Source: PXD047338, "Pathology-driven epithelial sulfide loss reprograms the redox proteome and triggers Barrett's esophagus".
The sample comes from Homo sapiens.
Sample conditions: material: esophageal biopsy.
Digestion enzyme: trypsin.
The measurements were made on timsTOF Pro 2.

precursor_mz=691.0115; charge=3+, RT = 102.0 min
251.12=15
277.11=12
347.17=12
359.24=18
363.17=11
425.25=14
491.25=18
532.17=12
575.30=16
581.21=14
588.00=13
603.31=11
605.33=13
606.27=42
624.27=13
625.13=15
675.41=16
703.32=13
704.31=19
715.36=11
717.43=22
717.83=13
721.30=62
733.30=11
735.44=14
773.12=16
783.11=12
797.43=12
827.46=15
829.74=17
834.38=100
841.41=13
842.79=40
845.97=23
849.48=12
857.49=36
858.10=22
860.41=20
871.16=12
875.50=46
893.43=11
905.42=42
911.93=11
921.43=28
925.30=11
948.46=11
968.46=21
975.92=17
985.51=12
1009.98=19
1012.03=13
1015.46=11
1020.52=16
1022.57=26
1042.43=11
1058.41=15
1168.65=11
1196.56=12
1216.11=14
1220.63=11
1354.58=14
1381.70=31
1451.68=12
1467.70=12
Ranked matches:
1. LVDYILGTYQAIDEDTNK (confidence 90%)
Chemical formula: C92H143N21O33
Error: -1.5 ppm
Backbone bonds with an ion: 8 of 17
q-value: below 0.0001
Protein match: Desmoglein-3 (DSG3, P32926)
Residues: 401-418
Species: Homo sapiens
Observed mass: 2070.013 Da
Order not shown by the fragments: L1-Y4, G7-T8, Y9-Q10, E14-K18
Peak labels:
mz,ion
363.17,YQA internal
491.25,b4
606.27,y5
717.43,b6
721.30,y6
834.38,y7
857.49,b8-H2O
875.50,b8
905.42,y8
921.43,y16-NH3 2+
1015.46,y9-H2O
1020.52,b9-H2O
1196.56,y10
1220.63,b11-NH3
1467.70,y13